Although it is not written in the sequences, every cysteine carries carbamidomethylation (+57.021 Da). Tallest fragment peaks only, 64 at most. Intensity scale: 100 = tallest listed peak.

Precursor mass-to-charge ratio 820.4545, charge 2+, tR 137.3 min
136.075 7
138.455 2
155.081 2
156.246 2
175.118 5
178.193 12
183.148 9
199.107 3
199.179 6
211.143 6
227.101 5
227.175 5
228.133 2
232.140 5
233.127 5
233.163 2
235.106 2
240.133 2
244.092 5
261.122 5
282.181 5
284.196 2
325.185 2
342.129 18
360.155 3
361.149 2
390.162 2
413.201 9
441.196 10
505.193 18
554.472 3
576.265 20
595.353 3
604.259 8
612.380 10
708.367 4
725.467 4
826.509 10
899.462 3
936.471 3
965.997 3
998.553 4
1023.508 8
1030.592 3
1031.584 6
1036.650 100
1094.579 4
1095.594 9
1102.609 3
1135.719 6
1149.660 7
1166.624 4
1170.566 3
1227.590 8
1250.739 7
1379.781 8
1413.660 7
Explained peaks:
175.118,y1
612.380,y5
725.467,y6
826.509,y7
1036.650,y9
1135.719,y10
1250.739,y11
1379.781,y12
261.122,b2
390.162,b3
505.193,b4
604.259,b5
595.353,y5-NH3
233.127,a2
576.265,a5
183.148,int(PI-CO)
199.107,int(PE-CO)
199.179,int(LL-CO)
211.143,int(PI)
227.101,int(PE)
227.175,int(LL)
228.133,int(NL)
325.185,int(LPN)
342.129,int(PED)
441.196,int(PEDV)
136.075,imm(Y)
Possible identities:
* YPEDVPITLPNLLR (high, 99%)
Mods: none
Elemental formula: C76H122N18O22
Error: -2.2 ppm
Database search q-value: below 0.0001
Taxon: Homo sapiens
Stretches of unproven order: Y1-P2, P6-I7, P10-L13

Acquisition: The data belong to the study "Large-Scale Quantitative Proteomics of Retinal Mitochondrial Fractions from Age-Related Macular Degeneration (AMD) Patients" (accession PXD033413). The sample originates from Homo sapiens. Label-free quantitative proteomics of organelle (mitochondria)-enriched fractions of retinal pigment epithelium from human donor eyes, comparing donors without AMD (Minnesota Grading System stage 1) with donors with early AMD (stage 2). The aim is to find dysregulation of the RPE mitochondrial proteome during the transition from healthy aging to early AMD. Sample details: material: retinal pigment epithelium, organelle-enriched fraction; clinical group: no AMD (Minnesota Grading System stage 1). Enzyme used for proteolysis: trypsin. The instrument in this experiment was Orbitrap Fusion Lumos.